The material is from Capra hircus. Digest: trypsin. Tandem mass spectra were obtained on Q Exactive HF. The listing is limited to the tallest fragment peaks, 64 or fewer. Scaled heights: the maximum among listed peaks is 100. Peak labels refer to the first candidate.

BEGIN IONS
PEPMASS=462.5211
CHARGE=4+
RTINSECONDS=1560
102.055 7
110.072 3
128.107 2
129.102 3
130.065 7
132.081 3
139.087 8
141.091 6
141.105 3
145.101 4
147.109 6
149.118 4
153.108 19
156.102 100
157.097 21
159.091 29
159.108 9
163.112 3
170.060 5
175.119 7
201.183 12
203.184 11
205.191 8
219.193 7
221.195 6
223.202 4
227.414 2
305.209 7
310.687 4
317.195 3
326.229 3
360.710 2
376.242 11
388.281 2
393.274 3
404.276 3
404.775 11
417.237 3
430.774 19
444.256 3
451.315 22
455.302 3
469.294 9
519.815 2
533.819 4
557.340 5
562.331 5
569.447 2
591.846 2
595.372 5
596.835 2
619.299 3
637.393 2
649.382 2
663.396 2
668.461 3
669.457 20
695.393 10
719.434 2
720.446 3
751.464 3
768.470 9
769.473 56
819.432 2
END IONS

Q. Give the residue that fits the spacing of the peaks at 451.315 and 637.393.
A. Gap of 186.078 observed, consistent with residue mass 186.079 for tryptophan (W).

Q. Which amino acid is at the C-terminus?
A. Lysine, symbol K.

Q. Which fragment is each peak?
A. 451.315 [y1 +K(+304.21)], 637.393 [y2 +W], 376.242 [b1 +(+304.21)-A], 404.775 [b2++ +K(+304.21)], 469.294 [b3++ +E], 533.819 [b4++ +E], 562.331 [b5++ +G], 310.687 [y2-NH3++], 596.835 [b6-H2O++], 102.055 [imm(E)], 159.091 [imm(W)], 305.209 [tag ion]

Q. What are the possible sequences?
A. (+304.21)-AK(+304.21)EEGSWK(+304.21)
Est. probability: 99%